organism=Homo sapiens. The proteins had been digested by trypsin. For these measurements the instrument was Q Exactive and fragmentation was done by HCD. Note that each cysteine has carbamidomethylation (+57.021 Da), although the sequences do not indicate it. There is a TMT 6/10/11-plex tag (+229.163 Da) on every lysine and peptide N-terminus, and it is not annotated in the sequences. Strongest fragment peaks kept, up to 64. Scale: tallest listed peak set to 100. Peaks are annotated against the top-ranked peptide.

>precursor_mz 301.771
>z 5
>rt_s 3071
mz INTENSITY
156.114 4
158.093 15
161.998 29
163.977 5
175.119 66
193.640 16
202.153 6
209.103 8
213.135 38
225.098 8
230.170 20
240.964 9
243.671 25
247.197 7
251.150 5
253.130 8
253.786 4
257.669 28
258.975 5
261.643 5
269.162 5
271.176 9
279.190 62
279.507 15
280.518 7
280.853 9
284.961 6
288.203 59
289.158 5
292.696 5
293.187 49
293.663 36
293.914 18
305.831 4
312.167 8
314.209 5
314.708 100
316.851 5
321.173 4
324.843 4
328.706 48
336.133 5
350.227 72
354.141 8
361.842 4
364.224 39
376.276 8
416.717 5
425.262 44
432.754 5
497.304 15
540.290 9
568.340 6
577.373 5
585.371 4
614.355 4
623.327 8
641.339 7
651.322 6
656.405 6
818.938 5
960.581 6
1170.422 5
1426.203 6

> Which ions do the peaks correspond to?
y1-NH3 158.093
y1 175.119
b1++ 193.640
internal AH 209.103
y3++ 213.135
cleaved tag 230.170
internal HL 251.150
b2++ 257.669
y4-H2O++ 261.643
y2-NH3 271.176
y2 288.203
b3++ 293.187
y5-H2O++ 312.167
y5++ 321.173
b4++ 328.706
internal HTD-H2O 336.133
internal HTD 354.141
b5++ 364.224
y3 425.262
b6++ 432.754
b2-NH3 497.304
y4 540.290
b3-NH3 568.340
b3 585.371
y5-H2O 623.327
y5 641.339
b4 656.405

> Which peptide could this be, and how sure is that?
1. RQAAAHTDHLR - 0.99

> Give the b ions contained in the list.
b1, b2, b3, b4, b5 and b6.

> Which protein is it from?
MICOS complex subunit MIC60 (IMMT, Q16891), residues 485 to 495.

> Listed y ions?
y1, y2, y3, y4 and y5.

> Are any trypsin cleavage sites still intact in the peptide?
Number missed: 1, directly after R1.